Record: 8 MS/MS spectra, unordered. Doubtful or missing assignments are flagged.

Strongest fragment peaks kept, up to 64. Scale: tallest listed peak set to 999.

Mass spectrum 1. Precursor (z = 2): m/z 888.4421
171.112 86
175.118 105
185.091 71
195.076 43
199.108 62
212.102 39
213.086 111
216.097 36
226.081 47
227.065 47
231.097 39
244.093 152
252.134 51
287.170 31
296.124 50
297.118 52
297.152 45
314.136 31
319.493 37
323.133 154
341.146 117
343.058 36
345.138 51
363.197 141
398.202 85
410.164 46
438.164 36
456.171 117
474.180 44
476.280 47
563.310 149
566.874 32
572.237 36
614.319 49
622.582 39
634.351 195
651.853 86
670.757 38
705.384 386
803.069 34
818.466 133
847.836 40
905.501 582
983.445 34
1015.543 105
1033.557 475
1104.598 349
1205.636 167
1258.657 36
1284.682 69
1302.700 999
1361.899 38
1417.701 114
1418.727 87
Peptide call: ETQDPTAQSLAASLSTR (confidence 99%)
PTMs: none
Theoretical neutral mass: 1774.8697 Da
Mass error: -0.0 ppm
Explained intensity: 80%
Protein match: von Willebrand factor A domain-containing protein 8 (VWA8, A3KMH1)
Measured neutral mass: 1774.870 Da
Fragment ions: 171.11 -> int(PT-CO) | 175.12 -> y1 | 199.11 -> int(PT) | 213.09 -> b2-H2O | 216.10 -> int(QS) | 231.10 -> b2 | 244.09 -> int(QD) | 341.15 -> b3-H2O | 345.14 -> int(TQD) | 363.20 -> y3 | 398.20 -> int(PTAQ) | 456.17 -> b4-H2O | 474.18 -> b4 | 476.28 -> y4 | 563.31 -> y5 | 634.35 -> y6 | 651.85 -> y13++ | 705.38 -> y7 | 818.47 -> y8 | 905.50 -> y9 | 1015.54 -> y10-H2O | 1033.56 -> y10 | 1104.60 -> y11 | 1205.64 -> y12 | 1284.68 -> y13-H2O | 1302.70 -> y13 | 1417.70 -> y14

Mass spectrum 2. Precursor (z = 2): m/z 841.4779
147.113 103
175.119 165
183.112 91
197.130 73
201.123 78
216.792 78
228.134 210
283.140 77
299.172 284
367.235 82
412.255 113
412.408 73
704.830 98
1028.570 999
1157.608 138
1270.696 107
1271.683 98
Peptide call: LNALLEPGGVLTISER (confidence 90%)
PTMs: none
Theoretical neutral mass: 1680.9410 Da
Mass error: +0.1 ppm
Explained intensity: 76%
Protein match: Midasin (MDN1, Q9NU22)
Measured neutral mass: 1680.941 Da
Fragment ions: 175.12 -> y1 | 183.11 -> int(IS-H2O) | 201.12 -> int(IS) | 228.13 -> b2 | 299.17 -> b3 | 412.26 -> b4 | 1028.57 -> y10 | 1157.61 -> y11 | 1270.70 -> y12

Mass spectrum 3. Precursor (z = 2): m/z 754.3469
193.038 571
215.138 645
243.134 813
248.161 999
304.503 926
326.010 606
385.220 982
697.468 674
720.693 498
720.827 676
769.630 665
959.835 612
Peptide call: LESGM[+15.9949]QNM[+15.9949]SIHTK (confidence 90%)
PTMs: oxidation on M5 and oxidation on M8
Theoretical neutral mass: 1506.6807 Da
Mass error: -0.9 ppm
Explained intensity: 40%
Protein match: Keratin, type II cytoskeletal 8 (KRT8, P05787)
Measured neutral mass: 1506.679 Da
Fragment ions: 215.14 -> a2 | 243.13 -> b2 | 248.16 -> y2 | 385.22 -> y3

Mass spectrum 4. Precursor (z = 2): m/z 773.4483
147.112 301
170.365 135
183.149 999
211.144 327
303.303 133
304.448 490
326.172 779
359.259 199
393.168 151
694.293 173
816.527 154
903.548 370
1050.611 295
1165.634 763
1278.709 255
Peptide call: GIPLDFSSSLGIIVK (confidence 99%)
PTMs: none
Theoretical neutral mass: 1544.8814 Da
Mass error: +0.4 ppm
Explained intensity: 66%
Protein match: Myoferlin (MYOF, Q9NZM1)
Measured neutral mass: 1544.882 Da
Fragment ions: 147.11 -> y1 | 183.15 -> int(IP-CO) | 211.14 -> int(IP) | 359.26 -> y3 | 816.53 -> y8 | 903.55 -> y9 | 1050.61 -> y10 | 1165.63 -> y11 | 1278.71 -> y12

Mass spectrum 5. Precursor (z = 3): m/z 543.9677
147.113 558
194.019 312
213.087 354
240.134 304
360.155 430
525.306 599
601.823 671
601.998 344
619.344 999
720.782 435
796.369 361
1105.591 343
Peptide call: GIEKPPFELPDFIK (confidence 90%)
PTMs: none
Theoretical neutral mass: 1628.8814 Da
Mass error: -0.1 ppm
Explained intensity: 69%
Protein match: Splicing factor 3B subunit 2 (SF3B2, Q13435)
Measured neutral mass: 1628.881 Da
Fragment ions: 147.11 -> y1 | 213.09 -> int(PD) | 360.16 -> int(PDF) | 525.31 -> b5 | 601.82 -> y10++ | 619.34 -> y5 | 1105.59 -> y9

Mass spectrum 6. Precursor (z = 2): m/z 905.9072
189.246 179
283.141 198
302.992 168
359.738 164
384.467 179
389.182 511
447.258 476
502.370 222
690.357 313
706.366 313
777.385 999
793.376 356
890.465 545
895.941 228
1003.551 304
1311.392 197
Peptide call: EATSVYHDMSIDSPMK (confidence 60%)
Measured neutral mass: 1809.800 Da
Fragment ions: 690.36 -> y6 | 777.39 -> y7

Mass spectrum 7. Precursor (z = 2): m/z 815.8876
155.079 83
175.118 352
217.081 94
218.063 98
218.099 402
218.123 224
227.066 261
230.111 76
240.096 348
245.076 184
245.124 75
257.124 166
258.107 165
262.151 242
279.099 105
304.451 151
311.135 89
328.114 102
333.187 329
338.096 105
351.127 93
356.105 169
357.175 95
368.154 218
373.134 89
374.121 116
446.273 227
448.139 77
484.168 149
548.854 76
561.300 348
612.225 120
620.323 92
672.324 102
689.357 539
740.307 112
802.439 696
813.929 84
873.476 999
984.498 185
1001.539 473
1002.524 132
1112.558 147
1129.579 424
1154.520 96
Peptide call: EDEQQQALQDIASR (confidence 99%)
PTMs: none
Theoretical neutral mass: 1629.7594 Da
Mass error: +0.7 ppm
Explained intensity: 76%
Protein match: DNA ligase 3 (LIG3, P49916)
Measured neutral mass: 1629.761 Da
Fragment ions: 175.12 -> y1 | 217.08 -> a2 | 227.07 -> b2-H2O | 230.11 -> int(EQ-CO) | 240.10 -> int(EQ-H2O) | 245.08 -> b2 | 245.12 -> y2-NH3 | 257.12 -> int(QQ) | 258.11 -> int(EQ) | 262.15 -> y2 | 333.19 -> y3 | 356.11 -> b3-H2O | 357.18 -> int(LQD) | 373.13 -> int(DEQ) | 374.12 -> b3 | 446.27 -> y4 | 484.17 -> b4-H2O | 561.30 -> y5 | 612.23 -> b5-H2O | 620.32 -> y11-H2O++ | 672.32 -> y6-NH3 | 689.36 -> y6 | 802.44 -> y7 | 873.48 -> y8 | 984.50 -> y9-NH3 | 1001.54 -> y9 | 1112.56 -> y10-NH3 | 1129.58 -> y10

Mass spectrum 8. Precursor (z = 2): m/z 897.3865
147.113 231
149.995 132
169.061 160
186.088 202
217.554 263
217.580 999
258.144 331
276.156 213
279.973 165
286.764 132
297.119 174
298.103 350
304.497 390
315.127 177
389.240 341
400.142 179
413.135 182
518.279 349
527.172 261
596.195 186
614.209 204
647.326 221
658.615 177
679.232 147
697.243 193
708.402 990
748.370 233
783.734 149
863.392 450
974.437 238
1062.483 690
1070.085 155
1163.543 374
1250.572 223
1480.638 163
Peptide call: QGEDNSTAQDTEELEK (confidence 99%)
PTMs: none
Theoretical neutral mass: 1792.7599 Da
Mass error: -0.8 ppm
Explained intensity: 56%
Protein match: Protein LYRIC (MTDH, Q86UE4)
Measured neutral mass: 1792.758 Da
Fragment ions: 147.11 -> y1 | 169.06 -> b2-NH3 | 186.09 -> b2 | 258.14 -> y2-H2O | 276.16 -> y2 | 297.12 -> b3-H2O | 298.10 -> b3-NH3 | 315.13 -> b3 | 389.24 -> y3 | 413.14 -> b4-NH3 | 518.28 -> y4 | 527.17 -> b5-NH3 | 614.21 -> b6-NH3 | 647.33 -> y5 | 748.37 -> y6 | 863.39 -> y7 | 974.44 -> y8-NH3 | 1062.48 -> y9 | 1163.54 -> y10 | 1250.57 -> y11

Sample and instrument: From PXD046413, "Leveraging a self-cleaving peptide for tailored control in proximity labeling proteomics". The sample under study is from Homo sapiens. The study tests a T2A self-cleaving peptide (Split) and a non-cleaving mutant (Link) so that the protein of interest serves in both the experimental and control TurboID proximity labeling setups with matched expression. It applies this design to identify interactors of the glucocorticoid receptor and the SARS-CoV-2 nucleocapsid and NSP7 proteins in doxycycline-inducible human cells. Digestion protease: trypsin. Data were collected on Q Exactive HF. These are deconvoluted peaks, so an ion of higher charge, the precursor included, can appear at its 1+ m/z.